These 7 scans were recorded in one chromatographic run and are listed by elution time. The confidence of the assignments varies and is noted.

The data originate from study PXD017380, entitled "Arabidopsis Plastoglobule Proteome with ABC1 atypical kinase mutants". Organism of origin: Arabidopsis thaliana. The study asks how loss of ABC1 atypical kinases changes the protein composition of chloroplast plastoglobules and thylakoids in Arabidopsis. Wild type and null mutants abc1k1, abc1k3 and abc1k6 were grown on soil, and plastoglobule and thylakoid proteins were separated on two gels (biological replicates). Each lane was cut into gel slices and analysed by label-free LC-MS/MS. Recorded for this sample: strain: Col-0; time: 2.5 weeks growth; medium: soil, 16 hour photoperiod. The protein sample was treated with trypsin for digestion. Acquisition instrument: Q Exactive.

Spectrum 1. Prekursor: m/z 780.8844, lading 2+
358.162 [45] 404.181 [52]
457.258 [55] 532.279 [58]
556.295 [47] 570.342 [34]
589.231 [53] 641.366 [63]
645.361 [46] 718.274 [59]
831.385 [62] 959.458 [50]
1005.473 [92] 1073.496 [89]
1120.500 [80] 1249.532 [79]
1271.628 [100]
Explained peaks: 404.181 [y4]; 532.279 [y5 +K]; 645.361 [y6 +L]; 1005.473 [y9 +C(cam)GE(me)]; 1120.500 [y10 +D]; 1249.532 [y11 +E]; 556.295 [b5]; 1271.628 [b11]; 358.162 [internal-IED]
Candidate peptides:
- VVIEDC(cam)GE(me)LKNPSS: 0.85

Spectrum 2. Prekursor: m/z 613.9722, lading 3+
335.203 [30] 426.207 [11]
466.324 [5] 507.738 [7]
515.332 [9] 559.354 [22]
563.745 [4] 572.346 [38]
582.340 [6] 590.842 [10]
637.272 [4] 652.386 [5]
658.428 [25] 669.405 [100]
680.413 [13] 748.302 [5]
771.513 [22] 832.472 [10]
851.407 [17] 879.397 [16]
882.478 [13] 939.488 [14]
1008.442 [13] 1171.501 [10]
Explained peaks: 515.332 [y4]; 572.346 [y5 +G]; 669.405 [y6 +P]; 335.203 [y6++]; 832.472 [y7 +Y]; 879.397 [b7]; 1008.442 [b8 +E]; 1171.501 [b9 +Y]; 652.386 [y6-NH3]; 748.302 [b6-H2O]; 851.407 [a7]
Candidate peptides:
- WNPSKEIEYPGQVLR + an aluminium ion in place of three protons (+23.958 Da) (site open): 0.40

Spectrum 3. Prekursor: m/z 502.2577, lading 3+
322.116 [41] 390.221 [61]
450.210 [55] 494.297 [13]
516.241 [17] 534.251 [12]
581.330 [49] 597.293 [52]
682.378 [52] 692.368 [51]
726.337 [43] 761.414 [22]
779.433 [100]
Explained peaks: 494.297 [y4]; 581.330 [y5 +S]; 682.378 [y6 +T]; 779.433 [y7 +P]; 390.221 [y7++]; 450.210 [b3 +K(me)FC(cam)]; 597.293 [b4 +F]; 726.337 [b5 +E]; 761.414 [y7-H2O]
Candidate peptides:
- K(me)FC(cam)FEPTSFTVK: 0.80
- KFC(cam)FE(me)PTSFTVK: 0.10

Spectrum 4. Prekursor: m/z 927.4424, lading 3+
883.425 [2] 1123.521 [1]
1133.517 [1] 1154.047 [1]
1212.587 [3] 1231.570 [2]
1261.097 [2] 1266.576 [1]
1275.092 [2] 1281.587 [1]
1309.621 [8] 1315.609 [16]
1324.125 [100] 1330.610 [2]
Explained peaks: -
Candidate peptides: no reliable match

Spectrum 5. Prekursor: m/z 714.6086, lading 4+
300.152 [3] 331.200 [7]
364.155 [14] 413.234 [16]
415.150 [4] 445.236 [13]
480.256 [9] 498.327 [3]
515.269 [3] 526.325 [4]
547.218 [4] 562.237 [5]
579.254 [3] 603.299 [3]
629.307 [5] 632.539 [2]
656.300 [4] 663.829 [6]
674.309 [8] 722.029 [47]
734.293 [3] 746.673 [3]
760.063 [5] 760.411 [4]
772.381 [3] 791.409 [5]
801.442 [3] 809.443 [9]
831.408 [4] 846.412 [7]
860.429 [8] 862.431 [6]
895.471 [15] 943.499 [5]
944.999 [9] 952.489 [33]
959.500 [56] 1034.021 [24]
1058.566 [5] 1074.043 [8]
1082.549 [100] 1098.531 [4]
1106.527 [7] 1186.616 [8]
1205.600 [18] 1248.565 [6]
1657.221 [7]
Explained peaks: 331.200 [y3 +PSK]; 445.236 [y4 +N]; 791.409 [y6 +KW(diox)]; 862.431 [y7 +A]; 959.500 [y8 +P]; 480.256 [y8++]; 1058.566 [y9 +V]; 1186.616 [y10 +Q]; 809.443 [y14++]; 895.471 [y16++ +GD]; 952.489 [y17++ +N]; 1034.021 [y18++ +Y]; 1082.549 [y19++ +P]; 722.029 [y19+++]; 943.499 [y17-H2O++]; 1074.043 [y19-NH3++]; 415.150 [b4-NH3]; 674.309 [b6-H2O]; 547.218 [internal-PYNGD]; 629.307 [internal-PAKW(diox)N]
Candidate peptides:
- TNTDFLPYNGDGFKVQVPAKW(diox)NPSK: 0.85

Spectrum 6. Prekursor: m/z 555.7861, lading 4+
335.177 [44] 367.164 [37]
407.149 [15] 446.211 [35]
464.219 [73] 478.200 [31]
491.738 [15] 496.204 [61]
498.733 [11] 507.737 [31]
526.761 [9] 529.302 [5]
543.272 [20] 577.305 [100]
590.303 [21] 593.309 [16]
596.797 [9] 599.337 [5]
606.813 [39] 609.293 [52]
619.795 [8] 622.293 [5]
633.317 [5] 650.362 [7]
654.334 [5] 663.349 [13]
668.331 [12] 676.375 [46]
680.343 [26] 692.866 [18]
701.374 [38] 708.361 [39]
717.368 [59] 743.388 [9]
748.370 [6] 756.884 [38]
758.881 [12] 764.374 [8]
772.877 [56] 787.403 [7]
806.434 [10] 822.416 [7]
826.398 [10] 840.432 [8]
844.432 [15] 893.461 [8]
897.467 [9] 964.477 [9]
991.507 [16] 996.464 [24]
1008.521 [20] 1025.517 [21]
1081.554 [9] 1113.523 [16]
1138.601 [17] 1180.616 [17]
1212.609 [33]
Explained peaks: 335.177 [y3 +GMK]; 464.219 [y4 +E]; 577.305 [y5 +I]; 676.375 [y6 +V]; 1008.521 [y9 +FGQ]; 507.737 [b8++]; 1113.523 [b9 +V]; 1212.609 [b10 +V]; 606.813 [b10++]; 680.343 [b11++ +F]; 772.877 [b13++ +GQ]; 822.416 [b14++ +V]; 446.211 [y4-H2O]; 787.403 [y7-NH3]; 844.432 [y8-NH3]; 991.507 [y9-NH3]; 663.349 [y12-H2O++]; 996.464 [b8-H2O]; 498.733 [b8-H2O++]; 764.374 [b13-NH3++]
Candidate peptides:
- TSW(diox)LDNKHVVFGQVIEGMK: 0.80

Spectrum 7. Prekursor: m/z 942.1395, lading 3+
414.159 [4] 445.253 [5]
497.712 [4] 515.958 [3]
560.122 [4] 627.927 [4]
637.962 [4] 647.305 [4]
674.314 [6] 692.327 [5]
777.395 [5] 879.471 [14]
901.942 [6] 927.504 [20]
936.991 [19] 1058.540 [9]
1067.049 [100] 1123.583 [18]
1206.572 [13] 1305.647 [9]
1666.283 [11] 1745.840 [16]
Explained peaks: 927.504 [y8]; 879.471 [y16++]; 936.991 [y17++ +N(deam)]; 1067.049 [y19++ +PY]; 1123.583 [y20++ +L]; 692.327 [b6]; 1058.540 [y19-NH3++]; 414.159 [b4-H2O]; 674.314 [b6-H2O]
Candidate peptides:
- TNTDFLPYN(deam)GDGFKVQVPAKWNPSK: 0.60